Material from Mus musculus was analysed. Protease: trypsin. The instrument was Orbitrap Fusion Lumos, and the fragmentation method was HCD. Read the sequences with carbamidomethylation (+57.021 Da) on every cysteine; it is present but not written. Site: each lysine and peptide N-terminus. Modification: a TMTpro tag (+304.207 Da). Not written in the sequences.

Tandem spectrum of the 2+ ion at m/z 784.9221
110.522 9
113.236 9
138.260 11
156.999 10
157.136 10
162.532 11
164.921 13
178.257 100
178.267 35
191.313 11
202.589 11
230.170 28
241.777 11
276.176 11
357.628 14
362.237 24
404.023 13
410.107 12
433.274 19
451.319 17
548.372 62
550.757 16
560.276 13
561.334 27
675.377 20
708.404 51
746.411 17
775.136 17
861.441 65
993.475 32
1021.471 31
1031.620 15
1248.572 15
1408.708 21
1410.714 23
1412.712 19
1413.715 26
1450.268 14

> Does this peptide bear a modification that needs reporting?
No, nothing to report.

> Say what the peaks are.
y(1) (451.32), y(2) (548.37), y(3) (708.40), b(1) (362.24), b(2) (433.27), b(3) (561.33), b(4) (675.38), b(5) (746.41), b(6) (861.44), b(7) (1021.47), y(7)-NH3++ (560.28), a(7) (993.48)

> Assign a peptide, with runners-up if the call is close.
GAQNADCPK
How sure: very strong, 99%

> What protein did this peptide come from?
Isoaspartyl peptidase/L-asparaginase (Asrgl1, Q8C0M9), residues 173 to 181.

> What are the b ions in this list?
b1, b2, b3, b4, b5, b6 and b7.

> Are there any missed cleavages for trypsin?
No missed cleavages.